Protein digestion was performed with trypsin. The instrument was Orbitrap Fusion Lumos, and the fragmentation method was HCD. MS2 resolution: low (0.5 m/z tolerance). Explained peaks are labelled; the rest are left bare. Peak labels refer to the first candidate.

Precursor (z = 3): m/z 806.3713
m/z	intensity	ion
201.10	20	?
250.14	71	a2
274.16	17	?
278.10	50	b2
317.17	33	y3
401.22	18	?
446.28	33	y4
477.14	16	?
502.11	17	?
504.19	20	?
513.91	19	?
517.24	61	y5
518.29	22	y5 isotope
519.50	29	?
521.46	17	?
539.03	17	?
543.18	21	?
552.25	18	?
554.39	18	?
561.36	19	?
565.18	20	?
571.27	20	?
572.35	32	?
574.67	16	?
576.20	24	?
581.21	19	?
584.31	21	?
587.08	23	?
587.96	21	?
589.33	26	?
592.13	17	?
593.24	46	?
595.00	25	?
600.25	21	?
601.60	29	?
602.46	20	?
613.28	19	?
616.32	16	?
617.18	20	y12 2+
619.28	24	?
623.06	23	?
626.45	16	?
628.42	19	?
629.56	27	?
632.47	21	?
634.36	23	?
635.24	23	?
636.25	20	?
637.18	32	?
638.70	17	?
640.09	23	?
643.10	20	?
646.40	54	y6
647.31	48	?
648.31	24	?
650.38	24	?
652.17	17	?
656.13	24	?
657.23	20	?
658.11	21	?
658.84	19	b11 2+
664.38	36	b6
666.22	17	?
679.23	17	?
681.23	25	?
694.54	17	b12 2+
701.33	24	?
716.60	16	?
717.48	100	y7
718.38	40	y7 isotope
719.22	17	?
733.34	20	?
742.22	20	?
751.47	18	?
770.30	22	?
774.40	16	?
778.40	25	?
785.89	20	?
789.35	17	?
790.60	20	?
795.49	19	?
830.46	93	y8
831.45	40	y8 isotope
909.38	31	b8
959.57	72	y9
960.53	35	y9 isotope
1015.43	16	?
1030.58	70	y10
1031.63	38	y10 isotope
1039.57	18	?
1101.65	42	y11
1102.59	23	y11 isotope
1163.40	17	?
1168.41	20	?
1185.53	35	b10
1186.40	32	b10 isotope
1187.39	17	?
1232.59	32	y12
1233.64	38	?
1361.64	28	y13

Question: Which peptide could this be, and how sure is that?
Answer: NYTGDIMNFEMAAELAEAEGIK (prob. 0.99)

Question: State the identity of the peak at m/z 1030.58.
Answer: What appears at m/z 1030.58 is y10, namely the last 10 residues (AELAEAEGIK), charge 1+.

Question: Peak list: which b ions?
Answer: b2, b6, b8, b10, b11 and b12.